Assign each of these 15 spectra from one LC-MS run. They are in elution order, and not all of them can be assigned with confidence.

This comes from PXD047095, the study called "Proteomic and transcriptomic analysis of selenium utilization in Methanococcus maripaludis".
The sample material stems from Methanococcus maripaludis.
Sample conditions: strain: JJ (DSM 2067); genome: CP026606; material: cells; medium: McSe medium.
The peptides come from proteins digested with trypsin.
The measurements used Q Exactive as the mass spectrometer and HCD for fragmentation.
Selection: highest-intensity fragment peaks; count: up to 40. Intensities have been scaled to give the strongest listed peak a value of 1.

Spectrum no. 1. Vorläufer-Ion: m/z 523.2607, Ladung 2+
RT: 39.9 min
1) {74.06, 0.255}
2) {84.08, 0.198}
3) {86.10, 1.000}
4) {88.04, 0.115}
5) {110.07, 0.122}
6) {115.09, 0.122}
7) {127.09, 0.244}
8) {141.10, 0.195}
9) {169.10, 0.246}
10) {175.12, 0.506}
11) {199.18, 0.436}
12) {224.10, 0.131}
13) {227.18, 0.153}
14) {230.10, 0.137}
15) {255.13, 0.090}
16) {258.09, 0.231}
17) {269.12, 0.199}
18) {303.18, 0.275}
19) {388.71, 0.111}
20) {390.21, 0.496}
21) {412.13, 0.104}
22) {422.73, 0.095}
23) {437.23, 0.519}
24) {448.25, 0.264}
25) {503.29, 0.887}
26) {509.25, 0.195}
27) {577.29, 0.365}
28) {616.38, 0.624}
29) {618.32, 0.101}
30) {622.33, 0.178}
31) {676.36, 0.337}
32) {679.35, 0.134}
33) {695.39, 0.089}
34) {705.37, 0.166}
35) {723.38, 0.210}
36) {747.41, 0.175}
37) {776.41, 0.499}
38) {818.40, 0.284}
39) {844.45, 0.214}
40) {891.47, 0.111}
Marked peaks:
imm L/I: 86.10
a1: 88.04
y1: 175.12
internal-IL-CO: 199.18
internal-IL: 227.18
internal-PC[+57.0215]-CO: 230.10
internal-PC[+57.0215]: 258.09
y2: 303.18
y6++: 388.71
y3: 390.21
b4-H2O: 412.13
y7++: 437.23
y4: 503.29
y5: 616.38
y6: 776.41
Candidate peptides: {"N[+0.9840]GPC[+57.0215]ILSQR": "99%"}
Molecular formula: C42H72N14O15S; Theoretical neutral mass: 1044.5022 Da; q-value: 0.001; Stretches of unproven order: N1-G2

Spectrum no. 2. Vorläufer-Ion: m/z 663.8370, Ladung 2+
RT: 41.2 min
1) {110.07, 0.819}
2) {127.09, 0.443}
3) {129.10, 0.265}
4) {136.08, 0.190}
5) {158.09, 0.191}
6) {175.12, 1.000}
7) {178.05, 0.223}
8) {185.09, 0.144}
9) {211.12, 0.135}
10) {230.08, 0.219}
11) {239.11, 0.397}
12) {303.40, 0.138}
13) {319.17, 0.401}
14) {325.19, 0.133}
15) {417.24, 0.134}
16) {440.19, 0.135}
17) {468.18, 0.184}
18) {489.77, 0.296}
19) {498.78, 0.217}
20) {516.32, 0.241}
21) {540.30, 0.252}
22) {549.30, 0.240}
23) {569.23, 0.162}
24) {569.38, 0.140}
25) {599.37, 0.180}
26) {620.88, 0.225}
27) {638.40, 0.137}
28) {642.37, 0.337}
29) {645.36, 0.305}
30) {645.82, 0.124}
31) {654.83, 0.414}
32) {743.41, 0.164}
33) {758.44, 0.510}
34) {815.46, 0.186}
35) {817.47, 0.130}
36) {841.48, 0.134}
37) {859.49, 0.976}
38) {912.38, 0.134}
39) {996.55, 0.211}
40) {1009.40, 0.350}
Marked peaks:
imm H: 110.07
y1-NH3: 158.09
y1: 175.12
internal-TH-CO: 211.12
b2: 230.08
internal-TH: 239.11
y3: 417.24
a4: 440.19
b4: 468.18
y8-H2O++: 489.77
y8++: 498.78
y4: 516.32
y9-H2O++: 540.30
y9++: 549.30
b5: 569.23
y5: 645.36
precursor-H2O++: 654.83
y6: 758.44
y7-H2O: 841.48
y7: 859.49
y8: 996.55
Candidate peptides: {"[+57.0215]-GDTHTIEVLER": "60%", "GD[+57.0215]THTIEVLER": "15%", "other": "25%"}
The doubt is over which residue is modified.

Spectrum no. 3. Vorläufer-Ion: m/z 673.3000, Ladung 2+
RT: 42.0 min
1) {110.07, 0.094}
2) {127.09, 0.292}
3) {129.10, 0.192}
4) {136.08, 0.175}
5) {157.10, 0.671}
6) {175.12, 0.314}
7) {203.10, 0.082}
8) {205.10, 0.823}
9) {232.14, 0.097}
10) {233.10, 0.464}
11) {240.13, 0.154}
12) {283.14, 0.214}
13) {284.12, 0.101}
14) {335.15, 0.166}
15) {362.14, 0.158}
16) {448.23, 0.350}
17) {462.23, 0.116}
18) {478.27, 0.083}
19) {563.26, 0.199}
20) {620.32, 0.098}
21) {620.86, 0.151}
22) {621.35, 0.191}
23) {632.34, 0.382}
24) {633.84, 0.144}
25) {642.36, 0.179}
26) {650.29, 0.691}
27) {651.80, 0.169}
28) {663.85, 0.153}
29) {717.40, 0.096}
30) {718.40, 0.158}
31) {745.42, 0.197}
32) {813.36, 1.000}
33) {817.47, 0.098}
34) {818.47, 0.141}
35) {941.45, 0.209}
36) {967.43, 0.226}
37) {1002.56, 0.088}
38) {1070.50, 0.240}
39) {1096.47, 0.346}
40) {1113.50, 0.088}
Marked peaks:
imm Y: 136.08
y1: 175.12
a2: 205.10
b2: 233.10
y2: 335.15
b3: 362.14
y3: 448.23
y4: 563.26
y5: 650.29
y6: 813.36
y7-NH3: 967.43
y8-NH3: 1096.47
y8: 1113.50
Candidate peptides: {"TMEK[+43.0058]YSDIC[+57.0215]R": "90%"}
Molecular formula: C54H88N16O20S2; Theoretical neutral mass: 1344.5802 Da; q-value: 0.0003; Stretches of unproven order: T1-M2

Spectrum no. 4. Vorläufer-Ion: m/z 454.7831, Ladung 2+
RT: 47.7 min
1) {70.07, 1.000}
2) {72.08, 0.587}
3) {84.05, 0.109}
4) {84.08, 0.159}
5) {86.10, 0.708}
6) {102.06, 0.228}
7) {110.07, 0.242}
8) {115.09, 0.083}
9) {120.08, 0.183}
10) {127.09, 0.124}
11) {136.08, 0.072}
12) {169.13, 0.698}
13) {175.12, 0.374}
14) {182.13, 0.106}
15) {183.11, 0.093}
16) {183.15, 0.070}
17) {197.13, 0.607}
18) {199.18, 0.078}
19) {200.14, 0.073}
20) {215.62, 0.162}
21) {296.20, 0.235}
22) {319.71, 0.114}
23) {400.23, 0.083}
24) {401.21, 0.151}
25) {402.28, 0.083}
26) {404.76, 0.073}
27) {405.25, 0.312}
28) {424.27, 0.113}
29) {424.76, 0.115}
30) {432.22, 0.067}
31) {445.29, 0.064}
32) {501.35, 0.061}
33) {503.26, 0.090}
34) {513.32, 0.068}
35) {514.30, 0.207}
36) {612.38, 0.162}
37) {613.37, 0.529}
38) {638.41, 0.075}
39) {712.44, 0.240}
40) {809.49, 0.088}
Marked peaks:
imm P: 70.07
imm V: 72.08
imm L/I: 86.10
a2: 169.13
y1: 175.12
b2: 197.13
b3: 296.20
y3: 401.21
y7++: 405.25
y4: 514.30
y5: 613.37
y6: 712.44
y7: 809.49
Candidate peptides: {"VPVVLPQ[+0.9840]R": "98%"}
Molecular formula: C42H73N11O11; Theoretical neutral mass: 907.5491 Da; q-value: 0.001; Stretches of unproven order: P6-Q7

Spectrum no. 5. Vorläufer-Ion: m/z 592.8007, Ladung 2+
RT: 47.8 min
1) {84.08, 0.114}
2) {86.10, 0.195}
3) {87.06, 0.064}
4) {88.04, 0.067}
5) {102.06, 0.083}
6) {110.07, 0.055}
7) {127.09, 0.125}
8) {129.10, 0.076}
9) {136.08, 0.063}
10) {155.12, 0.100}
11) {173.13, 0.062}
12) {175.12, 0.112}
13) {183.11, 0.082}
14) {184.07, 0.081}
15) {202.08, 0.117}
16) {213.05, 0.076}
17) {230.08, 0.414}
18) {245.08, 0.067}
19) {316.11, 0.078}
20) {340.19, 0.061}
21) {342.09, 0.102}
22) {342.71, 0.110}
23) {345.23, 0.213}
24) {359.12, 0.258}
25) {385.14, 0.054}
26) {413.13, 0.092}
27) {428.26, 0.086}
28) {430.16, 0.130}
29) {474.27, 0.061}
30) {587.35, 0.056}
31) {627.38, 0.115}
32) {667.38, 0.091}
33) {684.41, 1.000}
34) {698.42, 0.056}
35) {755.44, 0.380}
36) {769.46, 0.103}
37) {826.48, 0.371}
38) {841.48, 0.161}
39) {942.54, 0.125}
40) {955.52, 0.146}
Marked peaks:
imm L/I: 86.10
a1: 87.06
imm D: 88.04
imm E: 102.06
y1: 175.12
a2: 202.08
b2-NH3: 213.05
b2: 230.08
internal-DE: 245.08
internal-DEA: 316.11
b3-NH3: 342.09
y5++: 342.71
b3: 359.12
b4-NH3: 413.13
b4: 430.16
y3: 474.27
y4: 587.35
y5-NH3: 667.38
y5: 684.41
y6: 755.44
y7: 826.48
y8: 955.52
Candidate peptides: {"NDEAAPLE[+57.0215]LR": "45%", "other": "55%"}

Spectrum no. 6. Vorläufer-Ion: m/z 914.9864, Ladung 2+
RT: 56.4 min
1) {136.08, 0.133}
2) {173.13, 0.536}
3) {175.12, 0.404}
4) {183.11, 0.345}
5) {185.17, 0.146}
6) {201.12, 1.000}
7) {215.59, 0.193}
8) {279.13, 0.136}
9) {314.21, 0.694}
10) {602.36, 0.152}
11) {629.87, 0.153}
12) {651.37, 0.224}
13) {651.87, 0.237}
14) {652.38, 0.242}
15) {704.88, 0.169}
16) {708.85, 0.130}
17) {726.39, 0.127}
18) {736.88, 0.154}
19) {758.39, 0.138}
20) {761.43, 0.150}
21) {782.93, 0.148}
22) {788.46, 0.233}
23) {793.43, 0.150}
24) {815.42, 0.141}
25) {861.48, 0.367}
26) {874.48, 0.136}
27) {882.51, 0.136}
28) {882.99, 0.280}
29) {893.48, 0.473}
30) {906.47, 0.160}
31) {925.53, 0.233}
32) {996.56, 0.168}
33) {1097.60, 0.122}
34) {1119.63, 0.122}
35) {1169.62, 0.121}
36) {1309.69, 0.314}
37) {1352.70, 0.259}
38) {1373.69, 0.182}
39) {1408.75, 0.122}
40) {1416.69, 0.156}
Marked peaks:
a2: 173.13
y1: 175.12
b2-H2O: 183.11
b2: 201.12
b3: 314.21
y4: 602.36
y12++: 708.85
y13-CH4SO++: 726.39
y13++: 758.39
y6: 788.46
precursor-CH4SO++: 882.99
precursor-NH3++: 906.47
y7: 925.53
y8: 996.56
y9: 1097.60
y12-CH4SO: 1352.70
y12: 1416.69
Candidate peptides: {"TVIVGM[+15.9949]DTAHSVLE[+57.0215]KR": "40%", "TVIVGM[+15.9949]DTAHSVLEK[+57.0215]R": "35%", "other": "25%"}
The doubt is over which residue is modified.

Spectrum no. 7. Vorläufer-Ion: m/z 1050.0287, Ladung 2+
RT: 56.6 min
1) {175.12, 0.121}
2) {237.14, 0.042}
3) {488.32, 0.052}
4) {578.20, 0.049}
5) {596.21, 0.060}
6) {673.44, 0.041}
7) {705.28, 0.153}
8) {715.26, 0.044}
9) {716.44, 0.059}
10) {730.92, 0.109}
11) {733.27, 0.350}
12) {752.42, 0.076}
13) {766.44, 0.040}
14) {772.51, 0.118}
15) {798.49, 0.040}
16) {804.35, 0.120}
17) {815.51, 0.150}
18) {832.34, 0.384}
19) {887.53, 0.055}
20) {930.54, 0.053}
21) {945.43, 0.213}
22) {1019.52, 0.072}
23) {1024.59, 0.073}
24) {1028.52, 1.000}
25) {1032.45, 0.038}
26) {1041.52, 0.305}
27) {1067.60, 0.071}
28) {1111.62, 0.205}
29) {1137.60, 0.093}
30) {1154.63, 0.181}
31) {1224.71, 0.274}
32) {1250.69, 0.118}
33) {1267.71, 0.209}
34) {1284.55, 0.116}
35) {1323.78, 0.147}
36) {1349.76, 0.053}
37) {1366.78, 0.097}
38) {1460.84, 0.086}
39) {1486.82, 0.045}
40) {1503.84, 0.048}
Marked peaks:
y1: 175.12
internal-HV: 237.14
y4: 488.32
b6-H2O: 578.20
b6: 596.21
a7: 705.28
b7-H2O: 715.26
y6: 716.44
b7: 733.27
y13++: 752.42
y7-NH3: 798.49
a8: 804.35
y7: 815.51
b8: 832.34
y8: 930.54
b9: 945.43
precursor-NH3++: 1041.52
y9: 1067.60
y10-NH3: 1137.60
y10: 1154.63
y11-NH3: 1250.69
y11: 1267.71
b12: 1284.55
y12-NH3: 1349.76
y12: 1366.78
y13-NH3: 1486.82
y13: 1503.84
Candidate peptides: {"SGGC[+57.0215]YAHVISHDVGK[+43.0058]TIVR": "90%"}
Molecular formula: C89H143N29O28S; Theoretical neutral mass: 2098.0378 Da; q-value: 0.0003; Stretches of unproven order: S1-A6, G14-K15, T16-V18

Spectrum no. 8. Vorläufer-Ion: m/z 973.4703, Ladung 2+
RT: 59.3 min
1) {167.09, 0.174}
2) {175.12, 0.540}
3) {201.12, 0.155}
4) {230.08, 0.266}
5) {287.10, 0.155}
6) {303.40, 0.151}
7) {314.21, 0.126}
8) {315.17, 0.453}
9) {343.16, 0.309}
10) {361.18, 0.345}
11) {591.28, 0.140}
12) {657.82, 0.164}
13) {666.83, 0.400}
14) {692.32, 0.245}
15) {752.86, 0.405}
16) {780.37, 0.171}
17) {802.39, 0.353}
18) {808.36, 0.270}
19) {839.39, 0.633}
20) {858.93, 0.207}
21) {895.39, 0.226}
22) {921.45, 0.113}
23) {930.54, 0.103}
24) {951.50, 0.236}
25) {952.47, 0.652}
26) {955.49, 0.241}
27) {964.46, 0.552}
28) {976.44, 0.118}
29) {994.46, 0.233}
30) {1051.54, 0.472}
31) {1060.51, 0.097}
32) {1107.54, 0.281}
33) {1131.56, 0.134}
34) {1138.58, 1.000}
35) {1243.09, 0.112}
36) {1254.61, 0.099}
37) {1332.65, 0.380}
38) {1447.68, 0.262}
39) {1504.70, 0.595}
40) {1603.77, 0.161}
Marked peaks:
y1: 175.12
b3: 230.08
a4: 315.17
b4: 343.16
y3: 361.18
y5: 591.28
y11-H2O++: 657.82
y11++: 666.83
y6: 692.32
y13++: 752.86
a8: 780.37
y14++: 802.39
b8: 808.36
y7: 839.39
y15++: 858.93
b9: 895.39
y8: 952.47
precursor-H2O++: 964.46
b10-H2O: 976.44
b10: 994.46
y9: 1051.54
b11: 1107.54
y10: 1138.58
b12: 1254.61
y11: 1332.65
y12: 1447.68
y13: 1504.70
y14: 1603.77
Candidate peptides: {"GGDIVGDH[+57.0215]SVIFTTEGER": "75%", "other": "25%"}

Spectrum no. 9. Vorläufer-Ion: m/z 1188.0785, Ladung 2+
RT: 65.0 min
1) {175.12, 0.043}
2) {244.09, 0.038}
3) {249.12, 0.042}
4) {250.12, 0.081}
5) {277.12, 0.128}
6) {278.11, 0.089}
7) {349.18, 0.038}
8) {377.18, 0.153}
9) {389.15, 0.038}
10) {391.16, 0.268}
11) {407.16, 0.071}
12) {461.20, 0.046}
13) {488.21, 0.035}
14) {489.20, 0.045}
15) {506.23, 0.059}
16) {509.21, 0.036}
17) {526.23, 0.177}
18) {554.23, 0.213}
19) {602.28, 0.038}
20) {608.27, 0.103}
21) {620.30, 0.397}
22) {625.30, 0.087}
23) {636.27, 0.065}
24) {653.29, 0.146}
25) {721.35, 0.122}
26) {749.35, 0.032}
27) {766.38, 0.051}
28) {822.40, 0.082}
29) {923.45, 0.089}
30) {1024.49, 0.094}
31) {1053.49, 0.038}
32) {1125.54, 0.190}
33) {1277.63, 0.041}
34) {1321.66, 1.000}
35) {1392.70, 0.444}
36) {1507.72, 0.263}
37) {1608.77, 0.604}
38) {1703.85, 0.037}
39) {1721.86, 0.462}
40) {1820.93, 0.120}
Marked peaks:
y1: 175.12
internal-EN: 244.09
a2: 249.12
internal-NY-CO: 250.12
b2: 277.12
internal-NY: 278.11
y3: 349.18
internal-NYV: 377.18
internal-ENY-H2O: 389.15
b3: 391.16
internal-ENY: 407.16
y5-NH3: 506.23
a4: 526.23
b4: 554.23
y6-H2O: 602.28
y6: 620.30
a5: 625.30
b5-NH3: 636.27
b5: 653.29
y7: 721.35
b6-NH3: 749.35
b6: 766.38
y8: 822.40
y9: 923.45
y10: 1024.49
b9: 1053.49
y11: 1125.54
y13: 1321.66
y14: 1392.70
y15: 1507.72
y16: 1608.77
y17-H2O: 1703.85
y17: 1721.86
y18: 1820.93
Candidate peptides: {"FENYVITDAPVTTTTTPSSSSR as its M+1 isotope": "99%"}
Molecular formula: C102H160N26O39; Theoretical neutral mass: 2373.1336 Da; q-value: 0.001; Stretches of unproven order: F1-E2, P10-V11, P17-S19

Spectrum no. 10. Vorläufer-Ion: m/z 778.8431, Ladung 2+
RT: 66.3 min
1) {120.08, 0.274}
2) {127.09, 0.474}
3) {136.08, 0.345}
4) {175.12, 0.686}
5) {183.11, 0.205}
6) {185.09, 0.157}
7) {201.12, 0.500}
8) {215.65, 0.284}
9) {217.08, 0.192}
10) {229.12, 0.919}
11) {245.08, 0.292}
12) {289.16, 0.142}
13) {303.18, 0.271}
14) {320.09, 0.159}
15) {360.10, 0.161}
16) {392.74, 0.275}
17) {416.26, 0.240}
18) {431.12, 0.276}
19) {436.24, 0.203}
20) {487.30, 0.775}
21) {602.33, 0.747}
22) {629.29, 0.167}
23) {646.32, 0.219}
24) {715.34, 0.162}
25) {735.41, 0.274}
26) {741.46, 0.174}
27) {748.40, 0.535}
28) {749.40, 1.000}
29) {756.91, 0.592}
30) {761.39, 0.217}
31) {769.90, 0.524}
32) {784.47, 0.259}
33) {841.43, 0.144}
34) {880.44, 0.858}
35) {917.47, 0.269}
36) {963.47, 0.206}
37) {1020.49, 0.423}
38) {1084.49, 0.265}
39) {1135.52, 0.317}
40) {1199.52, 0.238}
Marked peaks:
imm F: 120.08
y1: 175.12
a2: 201.12
internal-DE-CO: 217.08
b2: 229.12
internal-DE: 245.08
y2: 303.18
internal-N[+0.9840]GM[+15.9949]: 320.09
internal-DEN[+0.9840]: 360.10
y3: 416.26
y4: 487.30
y5: 602.33
y6: 749.40
y7: 880.44
y8-CH4SO: 963.47
y9-CH4SO: 1020.49
y9: 1084.49
y10-CH4SO: 1135.52
y10: 1199.52
Candidate peptides: {"LDEN[+0.9840]GM[+15.9949]MFDALQR": "98%"}
Molecular formula: C64H101N17O24S2; Theoretical neutral mass: 1555.6647 Da; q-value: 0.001; Stretches of unproven order: L1-D2, G5-M6

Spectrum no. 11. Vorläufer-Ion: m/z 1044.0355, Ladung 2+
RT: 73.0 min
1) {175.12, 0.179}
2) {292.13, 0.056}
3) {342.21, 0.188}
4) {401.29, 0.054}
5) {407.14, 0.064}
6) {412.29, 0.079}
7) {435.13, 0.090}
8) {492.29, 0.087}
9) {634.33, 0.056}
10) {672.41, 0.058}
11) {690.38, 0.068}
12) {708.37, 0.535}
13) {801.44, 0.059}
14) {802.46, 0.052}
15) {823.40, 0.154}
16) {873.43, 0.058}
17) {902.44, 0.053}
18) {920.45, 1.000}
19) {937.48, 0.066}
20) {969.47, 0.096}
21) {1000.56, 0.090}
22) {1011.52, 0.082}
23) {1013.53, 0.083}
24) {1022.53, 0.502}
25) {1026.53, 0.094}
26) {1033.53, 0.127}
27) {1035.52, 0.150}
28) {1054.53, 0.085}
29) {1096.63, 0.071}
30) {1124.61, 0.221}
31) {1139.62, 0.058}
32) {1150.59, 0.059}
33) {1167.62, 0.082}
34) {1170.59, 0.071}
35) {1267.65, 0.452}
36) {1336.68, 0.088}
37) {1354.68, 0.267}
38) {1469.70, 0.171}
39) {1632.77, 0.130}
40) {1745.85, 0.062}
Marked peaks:
y1: 175.12
b3: 342.21
y4: 492.29
y11++: 634.33
y6: 708.37
y7: 823.40
y15++: 873.43
y8-H2O: 902.44
y8: 920.45
y9: 1033.53
precursor-NH3++: 1035.52
b9: 1054.53
a10: 1139.62
b10-NH3: 1150.59
b10: 1167.62
y10: 1170.59
y11: 1267.65
y12: 1354.68
y13: 1469.70
y14: 1632.77
y15: 1745.85
Candidate peptides: {"VAK[+43.0058]LYDSPHLPDSEAVFR": "60%", "[+43.0058]-VAKLYDSPHLPDSEAVFR": "25%", "other": "15%"}
The doubt is over which residue is modified.

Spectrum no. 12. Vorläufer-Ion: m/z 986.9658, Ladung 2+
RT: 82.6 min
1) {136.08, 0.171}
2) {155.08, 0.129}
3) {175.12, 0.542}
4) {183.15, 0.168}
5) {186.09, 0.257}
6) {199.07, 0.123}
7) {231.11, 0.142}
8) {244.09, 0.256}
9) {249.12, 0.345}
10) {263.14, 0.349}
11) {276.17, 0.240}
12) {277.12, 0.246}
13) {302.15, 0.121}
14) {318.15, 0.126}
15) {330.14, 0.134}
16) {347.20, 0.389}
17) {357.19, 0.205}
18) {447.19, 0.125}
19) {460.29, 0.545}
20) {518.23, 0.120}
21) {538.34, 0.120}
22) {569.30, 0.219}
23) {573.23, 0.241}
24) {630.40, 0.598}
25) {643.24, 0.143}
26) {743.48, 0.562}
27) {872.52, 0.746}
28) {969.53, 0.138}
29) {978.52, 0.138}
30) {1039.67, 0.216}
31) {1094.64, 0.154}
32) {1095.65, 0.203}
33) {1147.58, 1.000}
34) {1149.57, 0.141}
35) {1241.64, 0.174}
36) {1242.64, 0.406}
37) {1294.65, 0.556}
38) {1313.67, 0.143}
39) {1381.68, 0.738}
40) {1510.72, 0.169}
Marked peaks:
y1: 175.12
internal-AN: 186.09
internal-NE: 244.09
a2: 249.12
y2: 276.17
b2: 277.12
b3-H2O: 330.14
y3: 347.20
y4: 460.29
b5-H2O: 573.23
y6: 630.40
y7: 743.48
y8: 872.52
y9-H2O: 969.53
y10: 1147.58
y11: 1294.65
y12: 1381.68
y13: 1510.72
Candidate peptides: {"EFANESFC[+57.0215]DEIGILATR as its M+1 isotope": "99%"}
Molecular formula: C85H130N22O30S; Theoretical neutral mass: 1970.9044 Da; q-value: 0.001; Stretches of unproven order: E1-F2, A3-N4, C8-D9, G12-I13

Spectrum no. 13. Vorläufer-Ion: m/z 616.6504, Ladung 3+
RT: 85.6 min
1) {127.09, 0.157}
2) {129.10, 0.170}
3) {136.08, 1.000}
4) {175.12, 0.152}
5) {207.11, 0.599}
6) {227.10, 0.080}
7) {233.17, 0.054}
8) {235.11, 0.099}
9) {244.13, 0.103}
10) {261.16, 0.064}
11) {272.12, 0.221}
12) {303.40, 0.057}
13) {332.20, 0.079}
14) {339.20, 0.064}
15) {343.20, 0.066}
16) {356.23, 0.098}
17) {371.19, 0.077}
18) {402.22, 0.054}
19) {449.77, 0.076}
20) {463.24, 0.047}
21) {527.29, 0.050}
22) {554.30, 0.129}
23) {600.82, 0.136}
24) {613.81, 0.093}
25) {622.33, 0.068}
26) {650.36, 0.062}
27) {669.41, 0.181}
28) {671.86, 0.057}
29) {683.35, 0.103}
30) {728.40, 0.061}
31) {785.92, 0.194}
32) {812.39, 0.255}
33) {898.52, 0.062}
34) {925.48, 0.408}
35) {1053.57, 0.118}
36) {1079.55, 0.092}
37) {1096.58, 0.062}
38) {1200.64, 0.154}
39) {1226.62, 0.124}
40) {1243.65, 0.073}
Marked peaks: -
Candidate peptides: no peptide assigned

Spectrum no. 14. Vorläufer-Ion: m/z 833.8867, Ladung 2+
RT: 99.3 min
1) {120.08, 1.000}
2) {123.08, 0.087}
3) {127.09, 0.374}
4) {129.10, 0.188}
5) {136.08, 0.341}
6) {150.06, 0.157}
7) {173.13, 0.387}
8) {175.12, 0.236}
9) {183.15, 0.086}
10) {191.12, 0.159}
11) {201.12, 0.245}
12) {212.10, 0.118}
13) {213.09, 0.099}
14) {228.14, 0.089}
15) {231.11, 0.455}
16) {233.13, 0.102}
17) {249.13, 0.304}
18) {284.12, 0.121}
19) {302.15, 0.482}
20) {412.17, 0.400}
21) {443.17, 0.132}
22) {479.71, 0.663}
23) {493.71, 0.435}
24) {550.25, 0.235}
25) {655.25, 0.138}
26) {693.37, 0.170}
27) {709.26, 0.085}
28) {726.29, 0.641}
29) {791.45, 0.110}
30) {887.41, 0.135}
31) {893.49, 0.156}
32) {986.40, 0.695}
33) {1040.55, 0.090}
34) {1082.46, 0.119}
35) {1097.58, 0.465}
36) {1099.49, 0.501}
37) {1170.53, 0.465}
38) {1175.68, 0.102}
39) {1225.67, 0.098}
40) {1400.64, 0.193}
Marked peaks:
imm F: 120.08
imm Y: 136.08
y1: 150.06
internal-TV-CO: 173.13
internal-TV: 201.12
internal-NP: 212.10
internal-PD: 213.09
y2: 249.13
b3: 284.12
internal-PAC[+57.0215]N: 443.17
internal-PDPAC[+57.0215]N: 655.25
b7-NH3: 709.26
b7: 726.29
b9: 986.40
b10-NH3: 1082.46
b10: 1099.49
b11: 1170.53
b13-H2O: 1400.64
Candidate peptides: {"APDPAC[+57.0215]NPYLAFTVM": "98%"}
Molecular formula: C75H111N17O22S2; Theoretical neutral mass: 1665.7531 Da; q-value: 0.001; Stretches of unproven order: A1-D3, P4-N7, P8-Y9, F12-T13

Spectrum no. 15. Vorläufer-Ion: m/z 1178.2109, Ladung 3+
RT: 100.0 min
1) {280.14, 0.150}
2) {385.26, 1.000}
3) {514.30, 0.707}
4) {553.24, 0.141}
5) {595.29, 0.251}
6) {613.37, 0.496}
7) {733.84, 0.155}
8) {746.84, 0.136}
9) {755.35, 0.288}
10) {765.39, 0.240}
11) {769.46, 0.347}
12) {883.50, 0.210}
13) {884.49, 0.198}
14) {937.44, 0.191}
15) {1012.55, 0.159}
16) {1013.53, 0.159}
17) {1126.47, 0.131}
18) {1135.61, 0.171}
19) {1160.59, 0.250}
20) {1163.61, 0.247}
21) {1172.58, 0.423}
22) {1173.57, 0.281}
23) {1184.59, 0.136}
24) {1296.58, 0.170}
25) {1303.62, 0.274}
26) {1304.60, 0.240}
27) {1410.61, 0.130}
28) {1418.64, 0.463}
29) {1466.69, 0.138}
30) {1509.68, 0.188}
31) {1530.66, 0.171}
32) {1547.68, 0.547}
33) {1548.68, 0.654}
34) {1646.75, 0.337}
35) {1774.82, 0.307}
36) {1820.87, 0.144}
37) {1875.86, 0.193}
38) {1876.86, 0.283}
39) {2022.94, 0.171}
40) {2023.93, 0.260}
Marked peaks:
b3: 280.14
y3: 385.26
y4: 514.30
b6: 553.24
y5: 613.37
b15++: 733.84
y7: 769.46
y8: 883.50
b15: 1466.69
Candidate peptides: {"AAHASN[+0.9840]GNKC[+57.0215]AGLNVFTGEVEDMC[+57.0215]DNGVVEPLR": "80%", "other": "20%"}